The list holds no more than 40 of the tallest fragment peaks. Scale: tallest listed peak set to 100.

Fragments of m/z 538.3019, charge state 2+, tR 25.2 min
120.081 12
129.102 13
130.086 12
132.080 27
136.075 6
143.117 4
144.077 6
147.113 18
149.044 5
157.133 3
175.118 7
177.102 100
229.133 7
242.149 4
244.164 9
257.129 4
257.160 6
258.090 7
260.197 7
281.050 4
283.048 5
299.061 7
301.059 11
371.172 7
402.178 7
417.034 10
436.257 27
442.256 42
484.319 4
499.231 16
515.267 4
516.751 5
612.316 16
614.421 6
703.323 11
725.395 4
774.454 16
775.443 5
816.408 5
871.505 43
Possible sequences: {"[+57.0215]-FPC[+57.0215]IQIIK": 0.85}
Modifications: carbamidomethylation on the N-terminus and carbamidomethylation on C3
Formula: C50H82N12O12S
Mass error: -0.3 ppm
Bonds covered: 6 of 7
Residues whose order the peaks leave open: I4-Q5
Peak annotations:
| m/z | ion |
|---|---|
| 147.113 | y1 |
| 260.197 | y2 |
| 614.421 | y5 |
| 774.454 | y6 |
| 871.505 | y7 |
| 436.257 | y7²⁺ |
| 703.323 | b5 |
| 816.408 | b6 |
| 129.102 | y1-H2O |
| 130.086 | y1-NH3 |
| 177.102 | a1 |
| 242.149 | int. IQ |
| 258.090 | int. PC[+57.0215] |
| 371.172 | int. PC[+57.0215]I |
| 402.178 | int. C[+57.0215]IQ |
| 499.231 | int. PC[+57.0215]IQ |
| 515.267 | int. C[+57.0215]IQI |
| 612.316 | int. PC[+57.0215]IQI |
| 120.081 | immonium F |

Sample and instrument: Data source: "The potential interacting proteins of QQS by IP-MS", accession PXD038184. The sample analysed here came from Arabidopsis thaliana. Experimental condition: material: anthers; time: flower stage 12-15; extract: immunoprecipitate. The proteins underwent trypsin digestion. Instrument: LTQ, HCD.